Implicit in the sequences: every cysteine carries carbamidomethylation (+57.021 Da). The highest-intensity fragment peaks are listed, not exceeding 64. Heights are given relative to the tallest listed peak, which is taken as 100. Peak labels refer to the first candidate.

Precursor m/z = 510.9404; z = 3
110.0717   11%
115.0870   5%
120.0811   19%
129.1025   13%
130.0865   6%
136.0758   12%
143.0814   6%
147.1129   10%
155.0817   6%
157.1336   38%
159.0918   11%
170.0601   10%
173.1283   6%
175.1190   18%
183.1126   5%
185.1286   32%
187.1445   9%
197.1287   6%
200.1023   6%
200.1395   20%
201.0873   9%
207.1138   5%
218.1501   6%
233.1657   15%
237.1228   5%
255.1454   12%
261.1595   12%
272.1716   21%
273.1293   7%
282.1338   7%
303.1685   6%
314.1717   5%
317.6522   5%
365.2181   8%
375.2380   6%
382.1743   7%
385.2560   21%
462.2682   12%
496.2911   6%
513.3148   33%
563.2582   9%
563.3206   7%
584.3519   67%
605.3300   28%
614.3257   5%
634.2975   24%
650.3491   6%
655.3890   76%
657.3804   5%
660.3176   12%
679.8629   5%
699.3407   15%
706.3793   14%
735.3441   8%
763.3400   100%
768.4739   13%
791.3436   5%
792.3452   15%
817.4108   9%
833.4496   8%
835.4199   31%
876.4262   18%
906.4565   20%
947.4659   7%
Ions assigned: 175.1190 (y1 +R), 272.1716 (y2 +P), 385.2560 (y3 +L), 513.3148 (y4 +Q), 584.3519 (y5 +A), 655.3890 (y6 +A), 768.4739 (y7 +I), 563.2582 (b5), 282.1338 (b5++), 634.2975 (b6 +A), 317.6522 (b6++), 763.3400 (b7 +E), 382.1743 (b7++), 876.4262 (b8 +I), 947.4659 (b9 +A), 255.1454 (y2-NH3), 496.2911 (y4-NH3), 273.1293 (b5-H2O++), 699.3407 (b7-CH4SO), 735.3441 (a7), 115.0870 (int(AA-CO)), 143.0814 (int(AA)), 157.1336 (int(IA-CO)), 185.1286 (int(IA)), 200.1023 (int(AQ)), 201.0873 (int(AE)), 314.1717 (int(AEI))
Assignment: RTM(ox)TGAEIAAQLPR (99%)
Elemental formula: C63H111N21O21S
Calculated monoisotopic mass: 1529.7984 Da
Precursor error: +0.6 ppm
Bonds covered: 9 of 13
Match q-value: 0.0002
From protein: DUF4214 domain-containing protein (EHO51_00090, A0A3G8M069)
Observed mass: 1529.799 Da
Order taken from the database: R1-G5

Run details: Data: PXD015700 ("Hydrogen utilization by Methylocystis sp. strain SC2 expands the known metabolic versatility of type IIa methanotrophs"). Taxon: Methylocystis hydrogenophila. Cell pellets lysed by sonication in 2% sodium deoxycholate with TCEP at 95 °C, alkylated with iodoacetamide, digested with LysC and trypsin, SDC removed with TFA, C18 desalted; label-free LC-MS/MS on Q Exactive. Experimental condition: strain: SC2; material: cells. Proteolytic enzyme: trypsin. Spectra from Q Exactive.